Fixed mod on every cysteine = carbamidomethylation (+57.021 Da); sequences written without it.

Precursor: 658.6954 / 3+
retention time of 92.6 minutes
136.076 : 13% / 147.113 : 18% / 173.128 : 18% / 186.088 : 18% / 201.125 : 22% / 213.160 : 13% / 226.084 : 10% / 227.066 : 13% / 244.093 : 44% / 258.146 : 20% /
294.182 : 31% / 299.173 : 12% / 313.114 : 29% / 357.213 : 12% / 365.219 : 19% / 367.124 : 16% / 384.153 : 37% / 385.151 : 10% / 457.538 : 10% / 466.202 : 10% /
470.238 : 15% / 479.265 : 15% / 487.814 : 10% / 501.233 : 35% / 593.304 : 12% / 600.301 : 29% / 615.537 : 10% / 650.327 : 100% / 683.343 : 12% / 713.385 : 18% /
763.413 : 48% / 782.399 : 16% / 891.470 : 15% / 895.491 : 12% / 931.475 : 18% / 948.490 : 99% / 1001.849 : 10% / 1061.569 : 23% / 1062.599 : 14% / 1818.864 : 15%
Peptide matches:
1) DQSAVVLSLLGQLGNNAFK (0.99)
Modified residues: none
Mass error: +3.1 ppm
Intensity explained: 82%
Backbone bonds with an ion: 14 of 18
Residues the ladder does not order: D1-Q2, S3-V5, S8-L9
Labelled peaks: y1 147.113; internal-LS-CO 173.128; internal-GQ 186.088; internal-LS 201.125; internal-VL 213.160; b2-H2O 226.084; b2-NH3 227.066; b2 244.093; internal-SAV 258.146; y2 294.182; internal-LGQ 299.173; b3-H2O 313.114; internal-SAVV 357.213; y3 365.219; b4-H2O 384.153; y4 479.265; b5 501.233; y5 593.304; b6 600.301; y6 650.327; b7 713.385; y7 763.413; b8-H2O 782.399; y8 891.470; b9-H2O 895.491; y9 948.490; y10 1061.569

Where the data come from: The runs appear to be proteomic (1 µg total) injections of what may be sand samples, possibly extracted with acetic acid. They fall into two groups (e1 and e2) with three runs each. The protease here was trypsin. MS2 fragmentation method: HCD.